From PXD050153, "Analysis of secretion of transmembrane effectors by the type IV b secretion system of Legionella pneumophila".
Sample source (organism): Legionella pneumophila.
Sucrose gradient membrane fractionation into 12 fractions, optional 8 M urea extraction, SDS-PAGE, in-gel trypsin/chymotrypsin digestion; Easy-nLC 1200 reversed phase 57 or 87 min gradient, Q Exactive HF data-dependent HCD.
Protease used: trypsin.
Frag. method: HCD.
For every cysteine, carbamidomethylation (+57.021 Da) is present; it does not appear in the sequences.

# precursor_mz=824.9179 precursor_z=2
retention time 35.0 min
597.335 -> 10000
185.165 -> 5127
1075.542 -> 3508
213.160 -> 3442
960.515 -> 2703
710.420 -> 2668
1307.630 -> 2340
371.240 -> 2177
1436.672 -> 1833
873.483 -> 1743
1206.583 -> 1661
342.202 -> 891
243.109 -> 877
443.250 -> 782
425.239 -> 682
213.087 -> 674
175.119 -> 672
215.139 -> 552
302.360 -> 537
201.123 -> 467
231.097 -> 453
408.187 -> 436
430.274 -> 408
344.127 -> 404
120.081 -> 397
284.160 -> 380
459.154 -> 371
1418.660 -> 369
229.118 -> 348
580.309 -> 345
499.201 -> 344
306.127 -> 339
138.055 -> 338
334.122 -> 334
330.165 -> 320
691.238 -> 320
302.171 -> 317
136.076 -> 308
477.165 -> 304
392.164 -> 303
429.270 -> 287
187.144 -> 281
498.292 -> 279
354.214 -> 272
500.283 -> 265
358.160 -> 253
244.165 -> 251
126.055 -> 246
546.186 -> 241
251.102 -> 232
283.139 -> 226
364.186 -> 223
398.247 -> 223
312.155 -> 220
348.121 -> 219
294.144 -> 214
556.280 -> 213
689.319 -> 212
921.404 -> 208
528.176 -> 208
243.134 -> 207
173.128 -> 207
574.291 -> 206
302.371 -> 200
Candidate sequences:
#1 LVETMDSYIPEPVR, probability 0.99
Molecular formula: C73H117N17O24S; Calculated monoisotopic mass: 1647.8178 Da; Share of listed intensity explained: 82%; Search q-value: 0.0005; Source protein: Elongation factor Tu (tuf1, Q5ZYP5); Protein's organism: Legionella pneumophila; Precursor neutral mass: 1647.821 Da
Marked peaks: 136.076: immonium Y | 175.119: y1 | 185.165: a2 | 201.123: int(VE-CO) | 213.087: int(ET-H2O) | 213.160: b2 | 229.118: int(VE) | 231.097: int(ET) | 251.102: int(SY) | 312.155: int(VET-H2O) | 330.165: int(VET) | 342.202: b3 | 348.121: int(TMD) | 354.214: y3-NH3 | 364.186: int(SYI) | 371.240: y3 | 425.239: b4-H2O | 443.250: b4 | 477.165: int(ETMD) | 500.283: y4 | 556.280: b5-H2O | 574.291: b5 | 580.309: y5-NH3 | 597.335: y5 | 689.319: b6 | 710.420: y6 | 873.483: y7 | 921.404: b8-H2O | 960.515: y8 | 1075.542: y9 | 1206.583: y10 | 1307.630: y11 | 1418.660: y12-H2O | 1436.672: y12